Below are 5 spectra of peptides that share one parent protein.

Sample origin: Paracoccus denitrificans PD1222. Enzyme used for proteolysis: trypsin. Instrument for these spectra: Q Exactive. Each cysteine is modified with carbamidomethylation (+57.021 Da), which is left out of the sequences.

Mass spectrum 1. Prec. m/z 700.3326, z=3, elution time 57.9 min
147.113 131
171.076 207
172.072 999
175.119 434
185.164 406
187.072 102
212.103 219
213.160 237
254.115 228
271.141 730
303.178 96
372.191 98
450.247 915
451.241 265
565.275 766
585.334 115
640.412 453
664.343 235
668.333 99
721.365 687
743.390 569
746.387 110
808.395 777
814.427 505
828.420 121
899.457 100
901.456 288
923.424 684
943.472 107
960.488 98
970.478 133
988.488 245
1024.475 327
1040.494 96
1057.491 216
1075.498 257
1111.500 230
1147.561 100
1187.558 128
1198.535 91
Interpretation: LRMNIDASSSTDSGVDFGAR (0.99)
Fragment ions:
147.113 131 unassigned
171.076 207 unassigned
172.072 999 unassigned
175.119 434 y1
185.164 406 unassigned
187.072 102 internal-DA
212.103 219 unassigned
213.160 237 unassigned
254.115 228 unassigned
271.141 730 unassigned
303.178 96 y3
372.191 98 unassigned
450.247 915 y4
451.241 265 unassigned
565.275 766 y5
585.334 115 unassigned
640.412 453 unassigned
664.343 235 y6
668.333 99 unassigned
721.365 687 y7
743.390 569 b6
746.387 110 unassigned
808.395 777 y8
814.427 505 b7
828.420 121 unassigned
899.457 100 unassigned
901.456 288 b8
923.424 684 y9
943.472 107 unassigned
960.488 98 unassigned
970.478 133 b9-H2O
988.488 245 b9
1024.475 327 y10
1040.494 96 unassigned
1057.491 216 unassigned
1075.498 257 unassigned
1111.500 230 y11
1147.561 100 unassigned
1187.558 128 unassigned
1198.535 91 y12

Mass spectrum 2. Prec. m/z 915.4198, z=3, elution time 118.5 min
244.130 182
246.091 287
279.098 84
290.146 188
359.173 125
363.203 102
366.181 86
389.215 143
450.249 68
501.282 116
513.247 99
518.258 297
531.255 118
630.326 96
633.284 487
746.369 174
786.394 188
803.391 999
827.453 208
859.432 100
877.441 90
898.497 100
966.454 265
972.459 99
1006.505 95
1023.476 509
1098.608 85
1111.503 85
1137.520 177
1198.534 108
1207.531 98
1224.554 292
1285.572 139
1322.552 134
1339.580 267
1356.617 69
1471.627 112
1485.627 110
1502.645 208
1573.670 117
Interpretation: SVGFSAVTGAFFAYDSNGYGIDEVDR (0.99)
Fragment ions:
244.130 182 b3
246.091 287 unassigned
279.098 84 internal-YD
290.146 188 y2
359.173 125 unassigned
363.203 102 unassigned
366.181 86 internal-AFF
389.215 143 y3
450.249 68 unassigned
501.282 116 unassigned
513.247 99 unassigned
518.258 297 y4
531.255 118 b6-H2O
630.326 96 b7-H2O
633.284 487 y5
746.369 174 y6
786.394 188 unassigned
803.391 999 y7
827.453 208 unassigned
859.432 100 b10-H2O
877.441 90 b10
898.497 100 unassigned
966.454 265 y8
972.459 99 unassigned
1006.505 95 b11-H2O
1023.476 509 y9
1098.608 85 unassigned
1111.503 85 unassigned
1137.520 177 y10
1198.534 108 unassigned
1207.531 98 y11-NH3
1224.554 292 y11
1285.572 139 unassigned
1322.552 134 y12-NH3
1339.580 267 y12
1356.617 69 unassigned
1471.627 112 unassigned
1485.627 110 y13-NH3
1502.645 208 y13
1573.670 117 y14

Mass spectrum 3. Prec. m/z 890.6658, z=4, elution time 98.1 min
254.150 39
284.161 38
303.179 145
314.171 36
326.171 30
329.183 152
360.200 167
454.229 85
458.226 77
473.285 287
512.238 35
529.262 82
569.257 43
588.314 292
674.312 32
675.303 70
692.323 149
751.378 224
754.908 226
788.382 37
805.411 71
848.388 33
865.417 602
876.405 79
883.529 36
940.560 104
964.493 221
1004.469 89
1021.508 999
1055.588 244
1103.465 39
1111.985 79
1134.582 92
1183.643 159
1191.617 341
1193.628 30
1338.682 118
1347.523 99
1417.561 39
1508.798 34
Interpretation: TNLEAYIANNDRDSNETDNAFGIGVNYDLGGAR (0.99)
Fragment ions:
254.150 39 unassigned
284.161 38 unassigned
303.179 145 y3
314.171 36 internal-LEA
326.171 30 unassigned
329.183 152 b3
360.200 167 y4
454.229 85 unassigned
458.226 77 b4
473.285 287 y5
512.238 35 b5-NH3
529.262 82 b5
569.257 43 unassigned
588.314 292 y6
674.312 32 b6-H2O
675.303 70 b6-NH3
692.323 149 b6
751.378 224 y7
754.908 226 unassigned
788.382 37 b7-NH3
805.411 71 b7
848.388 33 y8-NH3
865.417 602 y8
876.405 79 unassigned
883.529 36 unassigned
940.560 104 unassigned
964.493 221 y9
1004.469 89 unassigned
1021.508 999 y10
1055.588 244 unassigned
1103.465 39 unassigned
1111.985 79 unassigned
1134.582 92 y11
1183.643 159 unassigned
1191.617 341 y12
1193.628 30 unassigned
1338.682 118 y13
1347.523 99 unassigned
1417.561 39 unassigned
1508.798 34 unassigned

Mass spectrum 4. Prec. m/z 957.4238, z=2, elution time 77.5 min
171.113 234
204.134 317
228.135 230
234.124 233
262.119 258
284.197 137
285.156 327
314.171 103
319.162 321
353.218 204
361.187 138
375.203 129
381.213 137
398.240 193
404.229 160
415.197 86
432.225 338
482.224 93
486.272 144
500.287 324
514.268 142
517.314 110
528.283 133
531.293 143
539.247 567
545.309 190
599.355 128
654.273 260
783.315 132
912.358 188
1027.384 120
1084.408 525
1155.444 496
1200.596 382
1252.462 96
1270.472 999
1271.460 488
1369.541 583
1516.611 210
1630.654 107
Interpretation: IGLNFVDAGDEEDGYDGK (0.99)
Fragment ions:
171.113 234 b2
204.134 317 y2
228.135 230 internal-LN
234.124 233 internal-NF-CO
262.119 258 internal-NF
284.197 137 b3
285.156 327 internal-GLN
314.171 103 unassigned
319.162 321 y3
353.218 204 unassigned
361.187 138 internal-NFV
375.203 129 internal-LNF
381.213 137 b4-NH3
398.240 193 b4
404.229 160 unassigned
415.197 86 unassigned
432.225 338 internal-GLNF
482.224 93 y4
486.272 144 unassigned
500.287 324 unassigned
514.268 142 unassigned
517.314 110 a5
528.283 133 b5-NH3
531.293 143 unassigned
539.247 567 y5
545.309 190 b5
599.355 128 unassigned
654.273 260 y6
783.315 132 y7
912.358 188 y8
1027.384 120 y9
1084.408 525 y10
1155.444 496 y11
1200.596 382 unassigned
1252.462 96 y12-H2O
1270.472 999 y12
1271.460 488 unassigned
1369.541 583 y13
1516.611 210 y14
1630.654 107 y15

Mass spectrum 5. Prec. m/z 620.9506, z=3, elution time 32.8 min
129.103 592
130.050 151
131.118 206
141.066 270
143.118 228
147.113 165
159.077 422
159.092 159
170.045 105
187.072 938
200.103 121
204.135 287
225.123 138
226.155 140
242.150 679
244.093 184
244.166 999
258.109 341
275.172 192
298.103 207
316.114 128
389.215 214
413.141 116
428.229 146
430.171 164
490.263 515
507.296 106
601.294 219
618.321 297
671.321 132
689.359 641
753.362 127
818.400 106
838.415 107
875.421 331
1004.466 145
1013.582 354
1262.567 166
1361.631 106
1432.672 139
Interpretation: LQWDQGEEGEAQTNAGK (0.99)
Fragment ions:
129.103 592 y1-H2O
130.050 151 unassigned
131.118 206 unassigned
141.066 270 unassigned
143.118 228 unassigned
147.113 165 y1
159.077 422 internal-GE-CO
159.092 159 Imm-W
170.045 105 unassigned
187.072 938 internal-GE
200.103 121 internal-AQ
204.135 287 y2
225.123 138 b2-NH3
226.155 140 unassigned
242.150 679 b2
244.093 184 internal-DQ
244.166 999 unassigned
258.109 341 internal-GEA
275.172 192 y3
298.103 207 internal-GEE-H2O
316.114 128 internal-GEE
389.215 214 y4
413.141 116 unassigned
428.229 146 b3
430.171 164 internal-QWD
490.263 515 y5
507.296 106 unassigned
601.294 219 y6-NH3
618.321 297 y6
671.321 132 b5
689.359 641 y7
753.362 127 unassigned
818.400 106 y8
838.415 107 unassigned
875.421 331 y9
1004.466 145 y10
1013.582 354 unassigned
1262.567 166 unassigned
1361.631 106 unassigned
1432.672 139 unassigned

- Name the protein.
  Outer membrane porin (Pden_2763, A1B5Q3).

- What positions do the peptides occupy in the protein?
  LRMNIDASSSTDSGVDFGAR (96-115), LQWDQGEEGEAQTNAGK (130-146), SVGFSAVTGAFFAYDSNGYGIDEVDR (182-207), IGLNFVDAGDEEDGYDGK (286-303), TNLEAYIANNDRDSNETDNAFGIGVNYDLGGAR (318-350).

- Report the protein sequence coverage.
  Coverage by residue: 114 of 373 (31%).